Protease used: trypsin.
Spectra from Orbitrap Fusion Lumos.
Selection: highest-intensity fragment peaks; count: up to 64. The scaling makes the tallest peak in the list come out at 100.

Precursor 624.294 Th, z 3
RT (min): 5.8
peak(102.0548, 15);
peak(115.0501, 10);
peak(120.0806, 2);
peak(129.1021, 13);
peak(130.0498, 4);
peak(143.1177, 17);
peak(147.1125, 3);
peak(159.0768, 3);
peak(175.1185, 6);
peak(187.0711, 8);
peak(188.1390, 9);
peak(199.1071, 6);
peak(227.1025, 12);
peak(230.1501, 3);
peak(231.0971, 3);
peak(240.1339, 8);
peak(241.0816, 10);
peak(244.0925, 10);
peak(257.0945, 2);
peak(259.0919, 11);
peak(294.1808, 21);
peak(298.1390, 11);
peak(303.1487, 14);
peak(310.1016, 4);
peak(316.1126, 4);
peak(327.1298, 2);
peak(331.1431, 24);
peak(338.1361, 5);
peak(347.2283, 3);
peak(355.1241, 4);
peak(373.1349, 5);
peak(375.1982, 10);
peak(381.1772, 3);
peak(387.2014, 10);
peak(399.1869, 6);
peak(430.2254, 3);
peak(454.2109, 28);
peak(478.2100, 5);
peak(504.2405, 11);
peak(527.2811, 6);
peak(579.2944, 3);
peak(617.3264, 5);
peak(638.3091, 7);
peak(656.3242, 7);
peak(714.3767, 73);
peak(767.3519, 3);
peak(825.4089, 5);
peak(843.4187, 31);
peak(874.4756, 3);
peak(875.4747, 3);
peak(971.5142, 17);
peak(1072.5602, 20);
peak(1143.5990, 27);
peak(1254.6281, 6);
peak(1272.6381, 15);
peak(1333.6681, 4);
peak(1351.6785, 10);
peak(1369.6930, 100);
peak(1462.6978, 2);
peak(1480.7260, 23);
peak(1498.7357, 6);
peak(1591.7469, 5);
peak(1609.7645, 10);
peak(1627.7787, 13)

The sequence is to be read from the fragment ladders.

Precursor: m/z 624.294; charge: 3+; neutral mass: 1869.860 Da.

y ladder, starting at 19.018 for water plus a proton, read from the C-terminus:
y1 175.1185: +156.1007 = R
y3 375.1982: +200.0797 = perhaps A + E (order unknown)
y4 504.2405: +129.0423 = E
y5 617.3264: +113.0859 = L/I
y6 714.3767: +97.0503 = P
y7 843.4187: +129.0420 = E
y8 971.5142: +128.0955 = K
y9 1072.5602: +101.0460 = T
y10 1143.5990: +71.0388 = A
y11 1272.6381: +129.0391 = E
y12 1369.6930: +97.0549 = P
y13 1498.7357: +129.0427 = E
y14 1627.7787: +129.0430 = E
Between the last y ion and the whole peptide (MH+): 243.09 = perhaps D + Q, or E + N, or G + W (order unknown)

The b series goes from the N-terminus, and its starting value is a proton (1.007):
b? 115.0501: +114.0428 = a gap consistent with N, or G + G
b? 244.0925: +129.0424 = E
b? 373.1349: +129.0424 = E

These singly charged ions give only part of the sequence: [gap 114.0428]EEEPEATKEPLE[gap 200.0797]R. Read L as L or I.

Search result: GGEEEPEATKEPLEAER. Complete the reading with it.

The gap of 114.0428 is GG, calculated 114.043.
The gap of 200.0797 is AE, calculated 200.080.
Whole peptide: calculated 1869.859 Da, measured 1869.860.

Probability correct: 0.99
Marked peaks: {"y12": 1369.6930, "y6": 714.3767, "y7": 843.4187, "y10": 1143.5990, "y13-H2O": 1480.7260, "y9": 1072.5602, "y8": 971.5142, "E immonium": 102.0548, "y11": 1272.6381, "y14": 1627.7787, "internal EP": 227.1025, "y4": 504.2405, "internal PEA": 298.1390, "internal EE": 259.0919, "y14-H2O": 1609.7645, "b2": 115.0501, "internal EE-H2O": 241.0816, "y3": 375.1982, "b3": 244.0925, "y12-H2O": 1351.6785, "internal GE": 187.0711, "internal PEATKE": 656.3242, "y1": 175.1185, "internal PEAT": 399.1869, "y13": 1498.7357, "internal PEATK": 527.2811, "internal EP-CO": 199.1071, "y11-H2O": 1254.6281, "b4": 373.1349, "y5": 617.3264, "y7-H2O": 825.4089, "b4-H2O": 355.1241, "internal GEE": 316.1126, "internal TK": 230.1501, "internal EATK": 430.2254, "internal GE-CO": 159.0768, "internal EE-CO": 231.0971}